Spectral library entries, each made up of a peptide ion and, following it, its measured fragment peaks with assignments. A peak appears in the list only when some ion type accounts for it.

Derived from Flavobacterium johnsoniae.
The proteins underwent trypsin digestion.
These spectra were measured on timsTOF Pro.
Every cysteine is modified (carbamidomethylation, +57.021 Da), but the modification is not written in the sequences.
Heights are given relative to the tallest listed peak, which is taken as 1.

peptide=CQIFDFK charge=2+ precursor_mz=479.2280
```
263.100: 0.09 <FD internal>
289.094: 0.24 <b2>
294.180: 0.58 <y2>
402.185: 0.47 <b3>
409.208: 0.55 <y3>
470.720: 0.08 <parent-NH3^2>
556.277: 0.94 <y4>
646.269: 0.07 <b5-H2O>
647.251: 0.34 <b5-NH3>
669.363: 1.00 <y5>
780.392: 0.89 <y6-NH3>
797.419: 0.27 <y6>
```
Match probability: 0.99

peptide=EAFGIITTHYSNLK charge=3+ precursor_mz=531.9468
```
318.181: 0.05 <FGI internal>
330.143: 0.13 <b3-H2O>
340.159: 0.03 <TTH internal>
387.171: 0.16 <b4-H2O>
422.722: 0.04 <y7-H2O^2>
461.271: 0.09 <y4>
482.249: 0.20 <y8^2>
615.322: 0.03 <y11-NH3^2>
688.362: 0.04 <y12-H2O^2>
761.397: 0.37 <y6>
862.443: 0.27 <y7>
945.472: 0.04 <y8-H2O>
963.497: 0.25 <y8>
1171.632: 0.06 <y10-H2O>
1189.653: 0.23 <y10>
1246.678: 1.00 <y11>
1393.747: 0.22 <y12>
```
Match probability: 0.99

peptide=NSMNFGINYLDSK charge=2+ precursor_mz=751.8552
```
333.123: 0.17 <b3>
349.171: 0.29 <y3>
462.261: 0.33 <y4>
625.326: 0.25 <y5>
739.352: 0.57 <y6>
742.851: 0.17 <parent-H2O^2>
852.454: 0.17 <y7>
909.468: 1.00 <y8>
1056.537: 0.45 <y9>
1170.575: 0.68 <y10>
1301.622: 0.25 <y11>
```
Match probability: 0.99